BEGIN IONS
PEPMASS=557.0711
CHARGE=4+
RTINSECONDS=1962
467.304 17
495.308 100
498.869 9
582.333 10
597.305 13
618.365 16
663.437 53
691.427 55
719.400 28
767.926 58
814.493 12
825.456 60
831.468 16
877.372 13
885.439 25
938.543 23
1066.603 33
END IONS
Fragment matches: 825.456 -> y7 | 938.543 -> y8 | 1066.603 -> y9 | 719.400 -> y13^2 | 767.926 -> y14^2 | 495.308 -> b5 | 691.427 -> b7 | 663.437 -> a7 | 597.305 -> PNSGIQ internal | 618.365 -> PIPVPN internal
Putative peptide: AGRPIPVPNSGIQISQLGH(cam)VK [long shot]
Precursor neutral mass: 2224.255 Da

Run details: Sample source (organism): Arabidopsis thaliana. Protease: trypsin. Data were collected on Q Exactive.